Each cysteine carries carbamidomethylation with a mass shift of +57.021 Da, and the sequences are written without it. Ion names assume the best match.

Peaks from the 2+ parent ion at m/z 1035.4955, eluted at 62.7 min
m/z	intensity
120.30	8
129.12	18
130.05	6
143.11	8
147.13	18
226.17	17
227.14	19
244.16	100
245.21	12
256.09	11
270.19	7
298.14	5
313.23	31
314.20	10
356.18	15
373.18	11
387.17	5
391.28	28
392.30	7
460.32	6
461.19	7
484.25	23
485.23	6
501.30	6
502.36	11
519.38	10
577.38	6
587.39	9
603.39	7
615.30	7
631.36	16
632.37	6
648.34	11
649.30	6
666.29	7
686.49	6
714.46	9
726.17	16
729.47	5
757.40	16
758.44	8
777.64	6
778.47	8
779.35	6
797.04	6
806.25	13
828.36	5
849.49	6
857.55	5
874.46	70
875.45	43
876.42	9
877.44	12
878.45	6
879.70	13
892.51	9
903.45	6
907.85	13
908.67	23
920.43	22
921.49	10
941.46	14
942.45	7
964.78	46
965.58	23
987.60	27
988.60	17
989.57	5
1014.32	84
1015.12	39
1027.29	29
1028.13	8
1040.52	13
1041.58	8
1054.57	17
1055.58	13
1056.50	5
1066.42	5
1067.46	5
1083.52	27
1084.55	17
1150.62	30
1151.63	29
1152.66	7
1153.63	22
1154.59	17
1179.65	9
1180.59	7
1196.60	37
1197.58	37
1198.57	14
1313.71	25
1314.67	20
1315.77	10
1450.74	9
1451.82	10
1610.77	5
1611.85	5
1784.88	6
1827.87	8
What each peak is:
129.12 → y1-H2O
143.11 → b1
147.13 → y1
226.17 → y2-H2O
227.14 → y2-NH3
244.16 → y2
256.09 → b2
313.23 → b3
373.18 → y3-H2O
391.28 → y3
392.30 → y3 13C
460.32 → b4
501.30 → y4-H2O
502.36 → y4-NH3
519.38 → y4
631.36 → y5-NH3
632.37 → y5-NH3 13C
648.34 → y5
649.30 → y5 13C
726.17 → y11 2+
729.47 → a6
757.40 → b6
758.44 → b6 13C
797.04 → y12-H2O 2+
806.25 → y12 2+
857.55 → y7-NH3
874.46 → y7
875.45 → y7 13C
879.70 → y13 2+
892.51 → a7
903.45 → b7-NH3
920.43 → b7
921.49 → b7 13C
964.78 → y15 2+
987.60 → y8
988.60 → y8 13C
1083.52 → b8
1084.55 → b8 13C
1150.62 → y9
1196.60 → b9
1313.71 → y10
1314.67 → y10 13C
1450.74 → y11
1610.77 → y12
1611.85 → y12 13C
Peptide call: (carb)-VLGFCHYYLPEEQFPK
Confidence: 85%
Competing matches: other [15%]
Mods: carbamylation on the N-terminus | Chemical formula: C98H136N22O26S | Calculated mass: 2068.9717 Da | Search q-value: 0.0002 | Taxon: Mus musculus | Residues whose order the peaks leave open: P10-E11

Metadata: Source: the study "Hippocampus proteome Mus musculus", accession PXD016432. The sample was prepared from Mus musculus. Proteins were proteolysed with trypsin. Instrument: Orbitrap Fusion ETD; fragmentation: HCD. MS2 resolution: low (0.5 m/z tolerance).